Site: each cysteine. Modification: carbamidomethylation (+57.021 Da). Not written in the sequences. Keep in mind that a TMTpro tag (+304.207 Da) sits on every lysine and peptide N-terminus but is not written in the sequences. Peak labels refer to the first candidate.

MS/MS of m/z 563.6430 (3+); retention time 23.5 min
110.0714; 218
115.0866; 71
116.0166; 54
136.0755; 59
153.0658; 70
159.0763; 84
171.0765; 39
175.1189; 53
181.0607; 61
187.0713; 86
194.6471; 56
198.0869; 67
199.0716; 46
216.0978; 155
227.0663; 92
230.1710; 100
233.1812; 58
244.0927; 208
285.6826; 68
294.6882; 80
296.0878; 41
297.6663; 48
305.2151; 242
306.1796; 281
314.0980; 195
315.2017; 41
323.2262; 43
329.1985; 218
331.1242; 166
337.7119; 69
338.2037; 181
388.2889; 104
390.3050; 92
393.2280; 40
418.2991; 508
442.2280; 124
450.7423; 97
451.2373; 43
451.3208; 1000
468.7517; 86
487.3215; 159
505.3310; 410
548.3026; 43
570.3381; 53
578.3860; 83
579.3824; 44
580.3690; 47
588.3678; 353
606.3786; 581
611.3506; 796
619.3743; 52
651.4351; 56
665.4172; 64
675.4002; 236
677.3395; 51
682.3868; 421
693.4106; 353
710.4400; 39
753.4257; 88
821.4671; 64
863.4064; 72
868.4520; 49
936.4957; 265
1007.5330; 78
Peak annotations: 451.3208 = y1+ | 611.3506 = y2+ | 306.1796 = y2++ | 682.3868 = y3+ | 753.4257 = y4+ | 868.4520 = y5+ | 418.2991 = b1+ | 505.3310 = b2+ | 606.3786 = b3+ | 693.4106 = b4+ | 821.4671 = b5+ | 936.4957 = b6+ | 1007.5330 = b7+ | 297.6663 = y2-NH3++ | 487.3215 = b2-H2O+ | 588.3678 = b3-H2O+ | 675.4002 = b4-H2O+ | 390.3050 = a1+ | 578.3860 = a3+ | 665.4172 = a4+ | 159.0763 = DA-CO internal | 187.0713 = DA internal | 198.0869 = SQ-H2O internal | 216.0978 = SQ internal | 244.0927 = QD internal | 331.1242 = SQD internal | 305.2151 = cleaved tag
Putative peptide: LSTSQDAACK (confidence 99%)
Molecular formula: C58[13C]14H123N15[15N]4O24S; Calculated monoisotopic mass: 1687.9060 Da; Precursor error: +0.7 ppm; Backbone bonds with an ion: 9 of 9; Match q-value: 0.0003; Neutral mass: 1687.907 Da; Stretches of unproven order: none

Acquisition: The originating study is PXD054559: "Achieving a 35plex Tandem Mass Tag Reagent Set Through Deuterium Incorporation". Biological source: Homo sapiens. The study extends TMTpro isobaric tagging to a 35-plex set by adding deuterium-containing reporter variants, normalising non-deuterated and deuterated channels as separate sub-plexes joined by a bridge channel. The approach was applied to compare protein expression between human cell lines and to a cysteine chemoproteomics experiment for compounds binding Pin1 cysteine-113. Sample details: material: cells. Protein cleavage by trypsin. Fragmentation technique: HCD.